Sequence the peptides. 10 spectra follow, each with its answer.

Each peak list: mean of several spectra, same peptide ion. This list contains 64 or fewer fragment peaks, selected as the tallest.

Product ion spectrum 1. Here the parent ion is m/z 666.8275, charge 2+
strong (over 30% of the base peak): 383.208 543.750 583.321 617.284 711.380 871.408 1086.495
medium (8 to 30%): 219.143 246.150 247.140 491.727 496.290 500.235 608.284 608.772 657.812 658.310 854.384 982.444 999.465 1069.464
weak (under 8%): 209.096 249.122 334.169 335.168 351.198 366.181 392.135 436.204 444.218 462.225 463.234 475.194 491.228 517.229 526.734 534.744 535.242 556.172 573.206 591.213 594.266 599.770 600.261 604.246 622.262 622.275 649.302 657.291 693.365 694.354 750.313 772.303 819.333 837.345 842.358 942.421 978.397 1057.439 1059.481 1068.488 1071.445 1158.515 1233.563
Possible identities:
1. VFSQC[+57.0215]QSIHAR | 0.99
What each peak is:
246.150  y2
383.208  y3
496.290  y4
583.321  y5
711.380  y6
871.408  y7
436.204  y7²⁺
999.465  y8
500.235  y8²⁺
1086.495  y9
543.750  y9²⁺
1233.563  y10
617.284  y10²⁺
247.140  b2
334.169  b3
462.225  b4
622.262  b5
750.313  b6
837.345  b7
1158.515  b10
366.181  y3-NH3
693.365  y6-H2O
694.354  y6-NH3
854.384  y7-NH3
982.444  y8-NH3
491.228  y8-H2O²⁺
491.727  y8-NH3²⁺
1068.488  y9-H2O
534.744  y9-H2O²⁺
608.284  y10-H2O²⁺
608.772  y10-NH3²⁺
444.218  b4-H2O
604.246  b5-H2O
819.333  b7-H2O
1069.464  b9-H2O
535.242  b9-H2O²⁺
219.143  a2
594.266  a5
657.812  precursor-H2O²⁺
658.310  precursor-NH3²⁺
209.096  int HA
335.168  b3 isotope
463.234  b4 isotope

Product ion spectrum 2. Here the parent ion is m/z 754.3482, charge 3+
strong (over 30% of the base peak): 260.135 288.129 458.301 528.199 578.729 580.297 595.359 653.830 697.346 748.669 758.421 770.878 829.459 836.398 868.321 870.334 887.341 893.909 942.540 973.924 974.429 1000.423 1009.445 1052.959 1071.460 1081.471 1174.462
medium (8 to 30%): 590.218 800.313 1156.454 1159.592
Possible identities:
1. VGSAC[+57.0215]DMFSFGC[+57.0215]LAYHLVAR | 0.99
What each peak is:
458.301  y4
595.359  y5
758.421  y6
829.459  y7
942.540  y8
1159.592  y10
580.297  y10²⁺
653.830  y11²⁺
697.346  y12²⁺
770.878  y13²⁺
836.398  y14²⁺
893.909  y15²⁺
973.924  y16²⁺
1009.445  y17²⁺
1052.959  y18²⁺
1081.471  y19²⁺
590.218  b6
868.321  b8
748.669  precursor-NH3³⁺
974.429  y16²⁺ isotope

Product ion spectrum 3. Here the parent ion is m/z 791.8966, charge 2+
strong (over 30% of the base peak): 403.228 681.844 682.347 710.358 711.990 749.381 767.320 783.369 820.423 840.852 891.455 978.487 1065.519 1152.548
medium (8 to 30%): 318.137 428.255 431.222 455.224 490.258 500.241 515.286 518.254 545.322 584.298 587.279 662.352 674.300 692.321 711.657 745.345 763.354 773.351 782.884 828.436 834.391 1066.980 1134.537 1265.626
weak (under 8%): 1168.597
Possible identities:
1. YGPISSSAASFSGPVR | 0.99
What each peak is:
428.255  y4
515.286  y5
662.352  y6
749.381  y7
820.423  y8
891.455  y9
978.487  y10
1065.519  y11
1152.548  y12
1265.626  y13
681.844  y14²⁺
710.358  y15²⁺
318.137  b3
431.222  b4
518.254  b5
692.321  b7
763.354  b8
834.391  b9
1134.537  y12-H2O
500.241  b5-H2O
587.279  b6-H2O
674.300  b7-H2O
745.345  b8-H2O
403.228  a4
490.258  a5
782.884  precursor-H2O²⁺
783.369  precursor-NH3²⁺
682.347  y14²⁺ isotope

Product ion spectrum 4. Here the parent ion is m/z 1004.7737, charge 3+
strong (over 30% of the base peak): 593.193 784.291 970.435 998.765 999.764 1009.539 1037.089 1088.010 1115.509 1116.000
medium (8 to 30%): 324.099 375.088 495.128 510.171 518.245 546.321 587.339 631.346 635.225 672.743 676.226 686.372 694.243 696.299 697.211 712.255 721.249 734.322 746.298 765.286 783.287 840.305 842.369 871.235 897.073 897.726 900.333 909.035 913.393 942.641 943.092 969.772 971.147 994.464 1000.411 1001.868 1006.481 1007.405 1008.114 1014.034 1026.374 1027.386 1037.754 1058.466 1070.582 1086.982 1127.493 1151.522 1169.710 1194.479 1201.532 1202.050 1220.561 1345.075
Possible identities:
1. YC[+57.0215]EGTTAGGEPAPDWAHETLLEHDAER | 0.90
What each peak is:
1058.466  y18²⁺
1086.982  y19²⁺
1115.509  y20²⁺
1201.532  y22²⁺
1345.075  y25²⁺
897.073  y25³⁺
324.099  b2
510.171  b4
712.255  b6
783.287  b7
840.305  b8
1026.374  b10
1194.479  b12
593.193  b5-H2O
694.243  b6-H2O
765.286  b7-H2O
998.765  precursor-H2O³⁺
1027.386  b10 isotope
1116.000  y20²⁺ isotope
1202.050  y22²⁺ isotope

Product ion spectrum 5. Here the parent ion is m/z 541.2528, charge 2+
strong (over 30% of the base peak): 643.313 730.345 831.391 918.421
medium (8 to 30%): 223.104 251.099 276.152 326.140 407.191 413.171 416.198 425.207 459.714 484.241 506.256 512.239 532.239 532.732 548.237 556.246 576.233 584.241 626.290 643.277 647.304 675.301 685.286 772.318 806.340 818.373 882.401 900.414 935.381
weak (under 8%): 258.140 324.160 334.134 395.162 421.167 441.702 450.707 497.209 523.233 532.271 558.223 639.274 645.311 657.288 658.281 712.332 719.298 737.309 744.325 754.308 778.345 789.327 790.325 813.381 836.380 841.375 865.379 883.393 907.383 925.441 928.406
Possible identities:
1. YSTSHVMEK | 0.99
What each peak is:
276.152  y2
407.191  y3
506.256  y4
643.313  y5
730.345  y6
831.391  y7
416.198  y7²⁺
918.421  y8
459.714  y8²⁺
251.099  b2
576.233  b5
675.301  b6
806.340  b7
935.381  b8
258.140  y2-H2O
626.290  y5-NH3
712.332  y6-H2O
813.381  y7-H2O
900.414  y8-H2O
450.707  y8-H2O²⁺
334.134  b3-H2O
421.167  b4-H2O
558.223  b5-H2O
657.288  b6-H2O
223.104  a2
548.237  a5
647.304  a6
778.345  a7
907.383  a8
532.239  precursor-H2O²⁺
532.732  precursor-NH3²⁺
324.160  int SHV
326.140  int TSH
413.171  int STSH
425.207  int TSHV
497.209  int HVME
658.281  b6-H2O isotope

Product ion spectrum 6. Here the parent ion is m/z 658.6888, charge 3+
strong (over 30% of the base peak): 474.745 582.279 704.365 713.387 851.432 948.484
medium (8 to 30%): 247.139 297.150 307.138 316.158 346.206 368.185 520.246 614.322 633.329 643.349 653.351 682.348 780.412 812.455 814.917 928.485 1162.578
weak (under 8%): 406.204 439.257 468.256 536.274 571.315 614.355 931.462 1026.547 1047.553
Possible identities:
1. VFVPAGAAVDVPFALNVC[+57.0215]K | 0.99
What each peak is:
307.138  y2
406.204  y3
520.246  y4
633.329  y5
704.365  y6
851.432  y7
948.484  y8
474.745  y8²⁺
1047.553  y9
1162.578  y10
814.917  y16²⁺
247.139  b2
346.206  b3
571.315  b6
713.387  b8
812.455  b9
1026.547  b11
931.462  y8-NH3
297.150  int PAGA
316.158  int PFA
368.185  int PAGAA

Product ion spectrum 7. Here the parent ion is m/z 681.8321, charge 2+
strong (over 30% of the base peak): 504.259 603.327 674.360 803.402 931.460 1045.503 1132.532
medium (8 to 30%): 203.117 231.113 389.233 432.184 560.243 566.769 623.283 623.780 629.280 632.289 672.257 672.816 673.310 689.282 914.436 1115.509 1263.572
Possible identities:
1. VMSNQEAVDEIK | 0.99
What each peak is:
389.233  y3
504.259  y4
603.327  y5
674.360  y6
803.402  y7
931.460  y8
1045.503  y9
1132.532  y10
566.769  y10²⁺
1263.572  y11
632.289  y11²⁺
231.113  b2
432.184  b4
560.243  b5
689.282  b6
914.436  y8-NH3
1115.509  y10-NH3
623.283  y11-H2O²⁺
623.780  y11-NH3²⁺
672.257  b6-NH3
203.117  a2
672.816  precursor-H2O²⁺
673.310  precursor-NH3²⁺

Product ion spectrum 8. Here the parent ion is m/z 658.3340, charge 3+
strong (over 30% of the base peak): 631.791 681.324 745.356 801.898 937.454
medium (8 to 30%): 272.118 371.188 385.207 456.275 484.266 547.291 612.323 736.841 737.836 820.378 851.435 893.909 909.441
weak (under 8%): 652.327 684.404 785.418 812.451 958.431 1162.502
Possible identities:
1. VGDVLQVTGFHN[+0.9840]SAPQFR | 0.95
2. VGDVLQVTGFHNSAPQ[+0.9840]FR | 0.05
These differ only in where the modification sits.
What each peak is, assuming the first:
547.291  y4
820.378  y7
631.791  y11²⁺
681.324  y12²⁺
745.356  y13²⁺
801.898  y14²⁺
851.435  y15²⁺
937.454  y17²⁺
272.118  b3
371.188  b4
484.266  b5
612.323  b6
812.451  b8
736.841  y13-NH3²⁺
456.275  a5
652.327  precursor-H2O³⁺
385.207  int GDVL

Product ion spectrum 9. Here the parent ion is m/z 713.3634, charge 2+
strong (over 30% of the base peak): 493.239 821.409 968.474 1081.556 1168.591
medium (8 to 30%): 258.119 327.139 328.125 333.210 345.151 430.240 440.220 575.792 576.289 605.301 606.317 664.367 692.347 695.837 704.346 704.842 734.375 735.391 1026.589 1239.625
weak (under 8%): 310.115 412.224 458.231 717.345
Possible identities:
1. WASLFSQLC[+57.0215]SVK | 0.99
What each peak is:
333.210  y3
493.239  y4
606.317  y5
734.375  y6
821.409  y7
968.474  y8
1081.556  y9
1168.591  y10
1239.625  y11
258.119  b2
345.151  b3
458.231  b4
605.301  b5
717.345  y6-NH3
575.792  y10-H2O²⁺
576.289  y10-NH3²⁺
327.139  b3-H2O
440.220  b4-H2O
430.240  a4
704.346  precursor-H2O²⁺
704.842  precursor-NH3²⁺
735.391  y6 isotope

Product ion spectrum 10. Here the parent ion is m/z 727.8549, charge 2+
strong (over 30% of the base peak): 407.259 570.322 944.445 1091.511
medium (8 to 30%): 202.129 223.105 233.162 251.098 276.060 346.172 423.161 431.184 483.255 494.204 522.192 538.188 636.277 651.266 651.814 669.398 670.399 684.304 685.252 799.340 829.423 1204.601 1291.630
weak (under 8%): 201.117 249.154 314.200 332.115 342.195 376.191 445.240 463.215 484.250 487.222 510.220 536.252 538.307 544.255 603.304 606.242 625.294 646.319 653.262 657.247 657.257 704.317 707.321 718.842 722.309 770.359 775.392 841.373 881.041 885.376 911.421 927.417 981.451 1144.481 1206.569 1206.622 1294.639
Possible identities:
1. YSLFDC[+57.0215]VYLFK | 0.99
What each peak is:
407.259  y3
570.322  y4
669.398  y5
829.423  y6
944.445  y7
1091.511  y8
1204.601  y9
1291.630  y10
646.319  y10²⁺
251.098  b2
885.376  b7
927.417  y7-NH3
346.172  b3-H2O
223.105  a2
718.842  precursor-H2O²⁺
276.060  int DC[+57.0215]
423.161  int C[+57.0215]VY
463.215  int SLFD
522.192  int FDC[+57.0215]V
536.252  int C[+57.0215]VYL
538.188  int DC[+57.0215]VY

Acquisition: This one is from Zea mays. Tandem mass spectra were obtained by CID.